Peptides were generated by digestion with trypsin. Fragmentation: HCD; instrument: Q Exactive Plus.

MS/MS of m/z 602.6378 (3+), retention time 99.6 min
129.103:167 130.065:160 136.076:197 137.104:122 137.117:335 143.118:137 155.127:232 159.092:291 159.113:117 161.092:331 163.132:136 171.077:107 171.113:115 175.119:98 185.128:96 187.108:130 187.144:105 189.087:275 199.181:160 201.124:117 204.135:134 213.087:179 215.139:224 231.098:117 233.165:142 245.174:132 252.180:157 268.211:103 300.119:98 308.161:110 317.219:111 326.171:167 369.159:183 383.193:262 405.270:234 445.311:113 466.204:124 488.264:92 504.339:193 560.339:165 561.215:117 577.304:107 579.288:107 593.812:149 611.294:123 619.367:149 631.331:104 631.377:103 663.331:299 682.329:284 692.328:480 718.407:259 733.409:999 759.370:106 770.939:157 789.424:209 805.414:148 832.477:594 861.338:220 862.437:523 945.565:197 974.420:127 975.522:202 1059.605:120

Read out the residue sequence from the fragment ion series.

Converting the precursor at m/z 602.6378 (3+) to neutral mass gives 1804.892 Da.

For the y series, read from the C-terminus and start from water plus a proton (19.018):
y1 155.127: +136.109 = K(+8.01)
y2 268.211: +113.084 = L/I
y3 405.270: +137.059 = H
y4 504.339: +99.069 = V
y5 619.367: +115.028 = D
y6 733.409: +114.042 = N
y7 832.477: +99.068 = V
y8 945.565: +113.088 = L/I
y9 1059.605: +114.040 = N
MH+ - last y ion: 746.29 = a gap that this step does not resolve

Beginning at a proton (1.007), read the b ions from the N-terminus:
b2 189.087: +188.080 = perhaps G + M, or S + T (order unknown)
b(n) 561.215: +372.128 = a gap that this step does not resolve
b(n) 861.338: +300.123 = perhaps H + Y, or N + W (order unknown)
b(n) 974.420: +113.082 = L/I

From b 561.215, y 1059.605 and the neutral mass: 186.09 = W

So far the sequence reads [188.080][372.128]WNLVNDVHLK[Label:13C(6)15N(2)], with masses in place of the unread parts. Any L could be I.

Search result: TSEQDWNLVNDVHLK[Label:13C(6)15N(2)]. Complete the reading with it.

- TS: calculated 188.080, observed 188.080
- EQD: calculated 372.128, observed 372.128
Whole peptide: calculated 1804.884 Da, measured 1804.892.

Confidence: 99%
Ions assigned: 155.127 -> y1; 268.211 -> y2; 405.270 -> y3; 504.339 -> y4; 619.367 -> y5; 733.409 -> y6; 832.477 -> y7; 945.565 -> y8; 1059.605 -> y9; 189.087 -> b2; 561.215 -> b5; 861.338 -> b7; 974.420 -> b8; 137.117 -> y1-H2O; 171.077 -> b2-H2O; 300.119 -> b3-H2O; 161.092 -> a2; 466.204 -> int(NDVH); 159.092 -> Imm-W